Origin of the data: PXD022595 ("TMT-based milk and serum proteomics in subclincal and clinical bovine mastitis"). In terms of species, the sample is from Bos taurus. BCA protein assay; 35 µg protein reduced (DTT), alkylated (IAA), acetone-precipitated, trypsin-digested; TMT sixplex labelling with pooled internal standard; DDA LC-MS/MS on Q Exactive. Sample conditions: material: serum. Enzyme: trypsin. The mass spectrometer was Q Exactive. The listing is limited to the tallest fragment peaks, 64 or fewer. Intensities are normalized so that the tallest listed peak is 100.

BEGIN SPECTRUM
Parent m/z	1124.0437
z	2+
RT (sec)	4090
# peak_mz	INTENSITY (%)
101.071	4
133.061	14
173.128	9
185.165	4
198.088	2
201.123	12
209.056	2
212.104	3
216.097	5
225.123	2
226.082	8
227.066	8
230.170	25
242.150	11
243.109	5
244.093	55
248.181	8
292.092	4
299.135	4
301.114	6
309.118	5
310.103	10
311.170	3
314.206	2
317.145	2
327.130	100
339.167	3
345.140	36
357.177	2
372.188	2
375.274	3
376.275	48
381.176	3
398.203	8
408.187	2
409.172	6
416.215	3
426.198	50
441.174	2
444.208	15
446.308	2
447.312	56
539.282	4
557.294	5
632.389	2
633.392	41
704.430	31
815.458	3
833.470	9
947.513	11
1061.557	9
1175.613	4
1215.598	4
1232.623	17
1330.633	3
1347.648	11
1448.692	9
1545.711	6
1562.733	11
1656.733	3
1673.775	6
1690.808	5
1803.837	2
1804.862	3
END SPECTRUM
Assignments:
- y1 +K[TMT6plex], 376.275
- y2 +A, 447.312
- y3 +W, 633.392
- y4 +A, 704.430
- y5 +E, 833.470
- y6 +N, 947.513
- y7 +N, 1061.557
- y9 +GN, 1232.623
- y10 +D, 1347.648
- y11 +T, 1448.692
- y12 +N, 1562.733
- y13 +Q, 1690.808
- b2 +DQ, 244.093
- b3 +T, 345.140
- b4 +V, 444.208
- b5 +I, 557.294
- y5-H2O, 815.458
- y9-NH3, 1215.598
- y10-NH3, 1330.633
- y12-NH3, 1545.711
- y13-NH3, 1673.775
- b2-H2O, 226.082
- b2-NH3, 227.066
- b3-H2O, 327.130
- b4-H2O, 426.198
- b5-H2O, 539.282
- a2, 216.097
- a3, 317.145
- a4, 416.215
- int TV-CO, 173.128
- int TV, 201.123
- int IQ, 242.150
- int QN, 243.109
- int TVI, 314.206
- immonium Q, 101.071
- cleaved tag, 230.170
Best candidate: DQTVIQNTDGNNNEAWAK[TMT6plex]
Assignment confidence: high
Mods: a TMT 6/10/11-plex tag on K18; Elemental formula: C91[13C]4H148N27[15N]O35; Monoisotopic mass: 2246.0766 Da; Mass error: -1.7 ppm; Share of listed intensity explained: 85%; Backbone bonds with an ion: 15 of 17; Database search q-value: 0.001; Order not shown by the fragments: D1-Q2, G10-N11